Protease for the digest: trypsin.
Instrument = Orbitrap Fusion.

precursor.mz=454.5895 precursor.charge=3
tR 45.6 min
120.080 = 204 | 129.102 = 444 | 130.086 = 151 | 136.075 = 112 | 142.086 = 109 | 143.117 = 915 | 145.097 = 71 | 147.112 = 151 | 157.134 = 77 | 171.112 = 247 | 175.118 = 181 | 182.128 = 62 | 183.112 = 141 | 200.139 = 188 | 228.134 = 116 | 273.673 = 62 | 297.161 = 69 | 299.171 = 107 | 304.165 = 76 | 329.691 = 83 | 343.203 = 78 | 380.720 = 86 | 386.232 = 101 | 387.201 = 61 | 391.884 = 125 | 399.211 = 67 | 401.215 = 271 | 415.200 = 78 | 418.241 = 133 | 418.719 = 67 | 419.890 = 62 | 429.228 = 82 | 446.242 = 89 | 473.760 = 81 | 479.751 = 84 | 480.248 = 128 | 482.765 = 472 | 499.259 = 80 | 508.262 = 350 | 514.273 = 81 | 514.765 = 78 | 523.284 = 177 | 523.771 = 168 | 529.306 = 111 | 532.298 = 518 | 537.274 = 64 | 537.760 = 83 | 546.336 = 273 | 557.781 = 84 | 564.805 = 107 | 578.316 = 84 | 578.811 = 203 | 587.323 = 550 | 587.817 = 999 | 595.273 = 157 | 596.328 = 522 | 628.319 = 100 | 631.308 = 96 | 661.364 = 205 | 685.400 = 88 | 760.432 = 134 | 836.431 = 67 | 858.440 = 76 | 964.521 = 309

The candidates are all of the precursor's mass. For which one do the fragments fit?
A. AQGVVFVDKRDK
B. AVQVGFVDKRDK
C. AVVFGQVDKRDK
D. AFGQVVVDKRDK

Option B. The number of matched b and y ions is 7 for A, 13 for B, 9 for C and 7 for D.

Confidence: 0.99
Assigned peaks: y1+ at 147.112 | y3+ at 418.241 | y4+ at 546.336 | y4++ at 273.673 | y5+ at 661.364 | y6+ at 760.432 | y6++ at 380.720 | y8+ at 964.521 | y8++ at 482.765 | y9++ at 532.298 | y10++ at 596.328 | b2+ at 171.112 | b3+ at 299.171 | y1-H2O+ at 129.102 | y1-NH3+ at 130.086 | y3-NH3+ at 401.215 | y4-NH3+ at 529.306 | y8-H2O++ at 473.760 | y10-H2O++ at 587.323 | y10-NH3++ at 587.817 | a2+ at 143.117 | int VQ-CO at 200.139 | int VQ at 228.134 | int VGF at 304.165 | imm F at 120.080